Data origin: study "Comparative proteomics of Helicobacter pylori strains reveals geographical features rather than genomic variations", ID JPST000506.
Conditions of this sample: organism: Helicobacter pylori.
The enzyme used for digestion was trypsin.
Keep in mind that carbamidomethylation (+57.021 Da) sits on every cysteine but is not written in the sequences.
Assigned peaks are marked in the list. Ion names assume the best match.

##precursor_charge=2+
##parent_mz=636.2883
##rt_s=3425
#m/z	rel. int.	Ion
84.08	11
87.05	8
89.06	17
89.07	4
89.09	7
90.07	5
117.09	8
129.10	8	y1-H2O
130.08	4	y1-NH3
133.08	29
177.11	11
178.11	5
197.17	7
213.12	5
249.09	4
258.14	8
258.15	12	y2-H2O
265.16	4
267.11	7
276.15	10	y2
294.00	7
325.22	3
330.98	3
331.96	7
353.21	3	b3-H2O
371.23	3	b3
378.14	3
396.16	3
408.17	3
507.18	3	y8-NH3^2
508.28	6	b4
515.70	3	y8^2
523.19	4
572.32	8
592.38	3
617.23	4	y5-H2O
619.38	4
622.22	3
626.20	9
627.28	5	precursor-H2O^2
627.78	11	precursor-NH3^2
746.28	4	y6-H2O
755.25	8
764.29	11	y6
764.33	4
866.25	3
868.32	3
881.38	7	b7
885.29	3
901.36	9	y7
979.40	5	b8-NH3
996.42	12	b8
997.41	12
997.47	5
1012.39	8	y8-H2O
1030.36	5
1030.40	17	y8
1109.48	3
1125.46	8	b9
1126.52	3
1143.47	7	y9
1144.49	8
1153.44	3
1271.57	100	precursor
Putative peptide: KIEHEEDDEK, almost certain, 99%
Formula: C52H82N14O23 | Precursor error: -4.5 ppm | Share of listed intensity explained: 51% | Bond coverage: 7 of 9 | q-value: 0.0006 | Precursor neutral mass: 1270.562 Da